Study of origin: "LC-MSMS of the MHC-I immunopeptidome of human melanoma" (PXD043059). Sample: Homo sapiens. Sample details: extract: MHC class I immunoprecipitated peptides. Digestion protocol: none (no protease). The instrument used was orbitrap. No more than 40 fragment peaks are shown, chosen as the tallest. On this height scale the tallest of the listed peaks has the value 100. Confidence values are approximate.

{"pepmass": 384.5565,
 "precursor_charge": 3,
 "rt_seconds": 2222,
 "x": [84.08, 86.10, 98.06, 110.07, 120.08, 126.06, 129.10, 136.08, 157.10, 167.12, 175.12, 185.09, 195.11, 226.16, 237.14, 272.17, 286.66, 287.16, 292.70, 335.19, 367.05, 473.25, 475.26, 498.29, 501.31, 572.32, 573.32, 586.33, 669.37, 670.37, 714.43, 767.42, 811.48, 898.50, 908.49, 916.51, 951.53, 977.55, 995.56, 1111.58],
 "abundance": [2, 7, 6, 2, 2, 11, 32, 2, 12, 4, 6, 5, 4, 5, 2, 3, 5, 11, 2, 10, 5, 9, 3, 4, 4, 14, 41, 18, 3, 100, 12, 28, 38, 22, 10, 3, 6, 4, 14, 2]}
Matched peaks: 175.12 (y1), 272.17 (y2), 586.33 (y5), 811.48 (y7), 995.56 (y9), 498.29 (y9²⁺), 157.10 (b2), 977.55 (b10), 129.10 (a2), 226.16 (a3), 84.08 (imm K-NH3)
First choice: VGPSKPVSQPR
P(correct): 0.60
Not ruled out: VGPSPKVSQPR (confidence 0.35)
Precursor neutral mass: 1150.648 Da